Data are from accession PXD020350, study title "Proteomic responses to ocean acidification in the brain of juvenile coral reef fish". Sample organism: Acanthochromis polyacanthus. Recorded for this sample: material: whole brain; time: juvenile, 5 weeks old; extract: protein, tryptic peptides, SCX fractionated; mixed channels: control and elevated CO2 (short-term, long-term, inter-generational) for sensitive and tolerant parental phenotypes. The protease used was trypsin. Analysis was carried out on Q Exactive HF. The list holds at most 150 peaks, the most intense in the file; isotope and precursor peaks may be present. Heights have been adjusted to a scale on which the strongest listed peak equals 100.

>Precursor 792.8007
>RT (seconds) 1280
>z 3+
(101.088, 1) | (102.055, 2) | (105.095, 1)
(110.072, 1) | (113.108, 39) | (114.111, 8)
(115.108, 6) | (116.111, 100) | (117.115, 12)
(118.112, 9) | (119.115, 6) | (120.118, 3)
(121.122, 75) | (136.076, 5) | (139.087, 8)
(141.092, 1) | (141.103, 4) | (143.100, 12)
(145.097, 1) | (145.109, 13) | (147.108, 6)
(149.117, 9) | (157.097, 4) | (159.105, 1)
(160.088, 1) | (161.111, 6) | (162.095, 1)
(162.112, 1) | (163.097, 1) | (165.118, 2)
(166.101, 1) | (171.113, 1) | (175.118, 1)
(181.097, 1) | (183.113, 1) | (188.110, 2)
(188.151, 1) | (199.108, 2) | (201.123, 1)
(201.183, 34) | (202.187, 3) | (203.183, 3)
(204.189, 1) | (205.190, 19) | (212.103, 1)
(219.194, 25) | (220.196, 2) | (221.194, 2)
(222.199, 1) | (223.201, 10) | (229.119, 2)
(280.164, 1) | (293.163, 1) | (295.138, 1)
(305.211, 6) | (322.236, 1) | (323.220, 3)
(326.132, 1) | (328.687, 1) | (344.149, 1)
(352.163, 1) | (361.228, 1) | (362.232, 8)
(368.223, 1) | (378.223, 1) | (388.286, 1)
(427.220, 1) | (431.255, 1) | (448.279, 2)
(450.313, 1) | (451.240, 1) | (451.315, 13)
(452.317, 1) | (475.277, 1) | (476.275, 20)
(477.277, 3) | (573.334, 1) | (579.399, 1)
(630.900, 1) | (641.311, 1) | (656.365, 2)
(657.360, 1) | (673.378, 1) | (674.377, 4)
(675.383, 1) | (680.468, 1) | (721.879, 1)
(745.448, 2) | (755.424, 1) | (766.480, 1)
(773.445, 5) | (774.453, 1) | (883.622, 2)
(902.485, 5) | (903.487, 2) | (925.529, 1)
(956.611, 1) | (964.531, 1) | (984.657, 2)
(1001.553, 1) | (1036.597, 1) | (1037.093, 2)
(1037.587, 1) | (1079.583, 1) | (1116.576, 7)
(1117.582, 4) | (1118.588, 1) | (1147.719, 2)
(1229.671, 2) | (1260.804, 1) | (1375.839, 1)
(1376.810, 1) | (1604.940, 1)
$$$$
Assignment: [+304.2054]-GNPTVEVDLYTK[+304.2054]K[+304.2054] (prob. 99%)
Error: -1.1 ppm
Backbone bonds with an ion: 12 of 12
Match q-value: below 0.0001
Precursor neutral mass: 2375.380 Da
Order not shown by the fragments: none
Peaks accounted for: 451.32 y1 | 883.62 y2 | 984.66 y3 | 1147.72 y4 | 1260.80 y5 | 630.90 y5++ | 1375.84 y6 | 362.23 b1 | 476.28 b2 | 573.33 b3 | 674.38 b4 | 773.45 b5 | 902.49 b6 | 1001.55 b7 | 1116.58 b8 | 1229.67 b9 | 656.37 b4-H2O | 657.36 b4-NH3 | 755.42 b5-H2O | 448.28 a2 | 745.45 a5 | 427.22 internal PTVE | 641.31 internal PTVEVD | 102.06 imm(E) | 136.08 imm(Y) | 305.21 intact tag | 113.11 tag reporter | 114.11 tag reporter | 115.11 tag reporter | 116.11 tag reporter | 117.12 tag reporter | 118.11 tag reporter | 119.12 tag reporter | 120.12 tag reporter | 121.12 tag reporter | 452.32 y1 isotope | 477.28 b2 isotope | 675.38 b4 isotope | 774.45 b5 isotope | 903.49 b6 isotope | 1117.58 b8 isotope | 1118.59 b8 2nd isotope